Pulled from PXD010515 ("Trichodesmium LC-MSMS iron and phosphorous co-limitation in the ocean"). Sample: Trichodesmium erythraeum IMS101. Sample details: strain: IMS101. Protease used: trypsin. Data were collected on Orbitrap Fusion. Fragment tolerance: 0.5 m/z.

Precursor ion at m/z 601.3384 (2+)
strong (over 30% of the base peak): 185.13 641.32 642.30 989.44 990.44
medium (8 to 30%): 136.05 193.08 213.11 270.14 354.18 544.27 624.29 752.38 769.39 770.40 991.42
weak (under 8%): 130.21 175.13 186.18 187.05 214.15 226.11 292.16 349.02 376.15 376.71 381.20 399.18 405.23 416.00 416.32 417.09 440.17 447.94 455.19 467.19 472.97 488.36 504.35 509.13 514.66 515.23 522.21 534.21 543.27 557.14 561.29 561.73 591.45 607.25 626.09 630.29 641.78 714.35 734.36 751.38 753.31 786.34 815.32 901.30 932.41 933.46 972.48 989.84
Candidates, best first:
1. VIGYQPQQLR: confident, 99%
Chemical formula: C54H88N16O15; Mass error: +0.6 ppm; Matched intensity: 61%; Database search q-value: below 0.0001
Ions assigned: 641.32 [y5]; 989.44 [y8]; 185.13 [a2]; 769.39 [y6]; 213.11 [b2]; 270.14 [b3]; 136.05 [Y immonium]; 624.29 [y5-NH3]; 752.38 [y6-NH3]; 770.40 [y6 M+1]; 544.27 [y4]; 932.41 [y7]; 175.13 [y1]; 561.29 [b5]; 972.48 [y8-NH3]; 751.38 [y6-H2O]; 933.46 [y7 M+1]; 630.29 [a6]; 399.18 [y3-NH3]; 405.23 [a4]; 416.32 [y3]; 786.34 [b7]; 753.31 [y6-NH3 M+1]; 543.27 [b5-H2O]